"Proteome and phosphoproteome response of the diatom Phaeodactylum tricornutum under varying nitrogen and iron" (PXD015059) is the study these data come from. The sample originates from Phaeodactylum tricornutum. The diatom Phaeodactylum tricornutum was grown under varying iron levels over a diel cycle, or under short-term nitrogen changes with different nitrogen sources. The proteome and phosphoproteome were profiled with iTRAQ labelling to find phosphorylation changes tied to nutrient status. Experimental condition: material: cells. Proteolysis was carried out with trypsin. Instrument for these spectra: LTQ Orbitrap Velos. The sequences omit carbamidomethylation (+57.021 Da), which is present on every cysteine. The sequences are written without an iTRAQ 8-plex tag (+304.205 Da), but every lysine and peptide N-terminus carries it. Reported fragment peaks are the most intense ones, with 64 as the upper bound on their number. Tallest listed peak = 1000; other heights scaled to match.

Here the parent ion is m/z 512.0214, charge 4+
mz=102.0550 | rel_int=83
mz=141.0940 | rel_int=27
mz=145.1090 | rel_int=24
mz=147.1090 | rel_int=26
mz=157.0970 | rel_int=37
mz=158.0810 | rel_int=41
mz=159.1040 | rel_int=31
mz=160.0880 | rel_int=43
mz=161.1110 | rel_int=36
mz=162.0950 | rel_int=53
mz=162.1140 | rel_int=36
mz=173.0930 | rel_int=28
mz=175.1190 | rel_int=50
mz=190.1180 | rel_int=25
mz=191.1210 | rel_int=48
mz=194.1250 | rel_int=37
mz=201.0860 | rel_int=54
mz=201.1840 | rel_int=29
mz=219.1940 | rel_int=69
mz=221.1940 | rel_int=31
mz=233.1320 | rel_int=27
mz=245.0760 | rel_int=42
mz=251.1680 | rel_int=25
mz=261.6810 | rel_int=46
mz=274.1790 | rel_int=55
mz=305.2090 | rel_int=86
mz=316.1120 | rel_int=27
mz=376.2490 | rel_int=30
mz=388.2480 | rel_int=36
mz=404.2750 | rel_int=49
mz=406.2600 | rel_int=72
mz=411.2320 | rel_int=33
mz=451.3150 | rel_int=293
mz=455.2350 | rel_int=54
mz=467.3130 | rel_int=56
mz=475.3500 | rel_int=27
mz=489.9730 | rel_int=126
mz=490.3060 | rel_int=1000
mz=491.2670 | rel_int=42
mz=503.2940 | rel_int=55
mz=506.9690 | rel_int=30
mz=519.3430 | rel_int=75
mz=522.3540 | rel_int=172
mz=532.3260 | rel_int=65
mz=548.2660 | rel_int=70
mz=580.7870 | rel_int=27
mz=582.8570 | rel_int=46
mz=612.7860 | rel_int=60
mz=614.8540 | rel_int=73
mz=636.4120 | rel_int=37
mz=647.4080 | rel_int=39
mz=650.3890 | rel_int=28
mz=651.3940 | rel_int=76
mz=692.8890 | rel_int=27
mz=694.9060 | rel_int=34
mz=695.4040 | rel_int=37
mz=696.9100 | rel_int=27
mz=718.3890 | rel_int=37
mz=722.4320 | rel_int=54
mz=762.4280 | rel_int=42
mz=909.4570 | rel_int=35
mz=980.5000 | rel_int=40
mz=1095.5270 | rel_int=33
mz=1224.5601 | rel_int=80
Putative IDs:
1) TLQDM(+15.99)ADEVAEAK (almost certain)
PTMs: oxidation on M5
Precursor error: -2.1 ppm
Stretches of unproven order: none
Peak labels: 102.0550 -> imm E; 261.6810 -> y2++; 316.1120 -> internal ADE; 406.2600 -> b1; 451.3150 -> y1; 519.3430 -> b2; 522.3540 -> y2; 647.4080 -> b3; 651.3940 -> y3; 722.4320 -> y4; 762.4280 -> b4; 909.4570 -> b5; 980.5000 -> b6; 1095.5270 -> b7; 1224.5601 -> b8